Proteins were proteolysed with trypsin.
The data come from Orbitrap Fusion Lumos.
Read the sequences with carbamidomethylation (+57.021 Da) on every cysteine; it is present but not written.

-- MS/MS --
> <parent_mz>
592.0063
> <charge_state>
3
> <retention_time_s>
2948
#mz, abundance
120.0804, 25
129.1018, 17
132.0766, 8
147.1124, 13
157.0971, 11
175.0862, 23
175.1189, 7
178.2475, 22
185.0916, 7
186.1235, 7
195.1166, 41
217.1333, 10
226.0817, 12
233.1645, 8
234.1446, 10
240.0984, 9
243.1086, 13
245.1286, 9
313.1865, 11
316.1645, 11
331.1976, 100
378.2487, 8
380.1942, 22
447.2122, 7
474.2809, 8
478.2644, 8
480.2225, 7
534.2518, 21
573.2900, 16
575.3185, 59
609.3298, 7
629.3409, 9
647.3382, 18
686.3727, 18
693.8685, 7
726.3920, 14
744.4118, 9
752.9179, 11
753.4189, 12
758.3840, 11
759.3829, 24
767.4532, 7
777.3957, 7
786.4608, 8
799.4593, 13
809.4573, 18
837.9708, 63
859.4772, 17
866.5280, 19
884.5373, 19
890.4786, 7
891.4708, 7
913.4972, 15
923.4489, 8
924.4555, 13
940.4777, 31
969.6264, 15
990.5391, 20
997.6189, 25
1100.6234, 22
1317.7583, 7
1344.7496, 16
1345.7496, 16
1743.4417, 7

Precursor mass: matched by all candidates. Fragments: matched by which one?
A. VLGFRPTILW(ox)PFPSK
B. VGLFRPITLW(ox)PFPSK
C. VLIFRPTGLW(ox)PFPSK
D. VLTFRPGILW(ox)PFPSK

B, peptide VGLFRPITLW(ox)PFPSK. Matched b and y ions per candidate: 11 for A, 13 for B, 10 for C and 10 for D.

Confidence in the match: 0.90
Interpreted peaks: 147.1124 = y1; 234.1446 = y2; 331.1976 = y3; 478.2644 = y4; 575.3185 = y5; 777.3957 = y6; 890.4786 = y7; 752.9179 = y12++; 809.4573 = y13++; 837.9708 = y14++; 157.0971 = b2; 884.5373 = b8; 997.6189 = b9; 313.1865 = y3-H2O; 759.3829 = y6-H2O; 380.1942 = y6-H2O++; 744.4118 = y12-NH3++; 866.5280 = b8-H2O; 129.1018 = a2; 969.6264 = a9; 185.0916 = int(PS); 217.1333 = int(PF-CO); 245.1286 = int(PF); 316.1645 = int(LW(ox)); 474.2809 = int(GLFR); 120.0804 = F immonium; 753.4189 = y12++ 13C